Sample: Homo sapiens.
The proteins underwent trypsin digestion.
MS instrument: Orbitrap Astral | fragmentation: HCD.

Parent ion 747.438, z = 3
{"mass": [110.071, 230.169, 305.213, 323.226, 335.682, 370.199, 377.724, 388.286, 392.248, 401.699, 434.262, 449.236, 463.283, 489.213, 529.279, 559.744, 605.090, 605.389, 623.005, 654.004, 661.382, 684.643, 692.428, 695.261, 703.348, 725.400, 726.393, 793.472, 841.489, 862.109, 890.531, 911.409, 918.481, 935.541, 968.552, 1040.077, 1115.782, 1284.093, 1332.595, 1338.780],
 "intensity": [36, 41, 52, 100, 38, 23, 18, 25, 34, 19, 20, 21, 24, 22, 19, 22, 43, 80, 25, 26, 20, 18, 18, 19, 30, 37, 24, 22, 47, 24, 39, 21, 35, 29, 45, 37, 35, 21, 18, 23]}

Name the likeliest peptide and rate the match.
(+304.21)-SAPTQEK(+304.21)PTSPGK(+304.21) (99%)

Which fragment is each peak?
605.389 = y3, 305.213 = tag ion, 890.531 = y6, 918.481 = b6, 392.248 = b1, 463.283 = b2, 793.472 = y5, 661.382 = b4, 692.428 = y4

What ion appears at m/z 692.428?
m/z 692.428 corresponds to y4, i.e. the last 4 residues (SPGK), charge 1+.

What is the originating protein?
Sorbin and SH3 domain-containing protein 1 (SORBS1, Q9BX66), residues 341 to 353.

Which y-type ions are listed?
y3, y4, y5 and y6.

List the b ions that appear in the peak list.
b1, b2, b4 and b6.